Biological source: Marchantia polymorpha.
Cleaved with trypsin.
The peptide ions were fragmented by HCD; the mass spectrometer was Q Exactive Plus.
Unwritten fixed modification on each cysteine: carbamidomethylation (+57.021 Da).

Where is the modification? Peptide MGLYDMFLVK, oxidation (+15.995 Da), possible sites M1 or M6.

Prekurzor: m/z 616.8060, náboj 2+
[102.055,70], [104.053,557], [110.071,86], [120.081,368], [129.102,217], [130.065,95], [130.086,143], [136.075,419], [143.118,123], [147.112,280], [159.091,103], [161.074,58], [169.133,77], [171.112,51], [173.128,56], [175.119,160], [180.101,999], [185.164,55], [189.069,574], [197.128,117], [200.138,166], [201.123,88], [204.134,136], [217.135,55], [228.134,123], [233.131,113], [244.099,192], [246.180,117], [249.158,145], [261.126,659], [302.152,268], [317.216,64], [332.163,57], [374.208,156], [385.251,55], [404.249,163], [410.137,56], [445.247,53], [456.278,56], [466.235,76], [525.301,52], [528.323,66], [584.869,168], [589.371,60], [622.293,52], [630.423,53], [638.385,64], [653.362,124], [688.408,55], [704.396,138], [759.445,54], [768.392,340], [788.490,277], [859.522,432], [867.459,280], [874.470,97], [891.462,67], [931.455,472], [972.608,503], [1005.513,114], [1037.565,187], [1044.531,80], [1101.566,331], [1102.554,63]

Site assignment: M6 (MGLYDM[+15.9949]FLVK). M6 accounts for b2 at 189.069, y6 at 768.392 and y7 at 931.455, which M1 cannot do.

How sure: near certain
Assigned peaks:
mz,ion
147.112,y1
246.180,y2
653.362,y5
768.392,y6
931.455,y7
466.235,y7++
1044.531,y8
1101.566,y9
189.069,b2
302.152,b3
129.102,y1-H2O
130.086,y1-NH3
589.371,y5-CH4SO
704.396,y6-CH4SO
867.459,y7-CH4SO
1037.565,y9-CH4SO
161.074,a2
410.137,int DM[+15.9949]F
104.053,imm M
120.081,imm F
136.075,imm Y
Apparently also in the isolation window: IM[+15.9949]IAGTLISIGK (2+), giving y2 204.134, b2 261.126, y3 317.216, b3 374.208, y4 404.249, b4 445.247, y8 788.490, y9 859.522, y10 972.608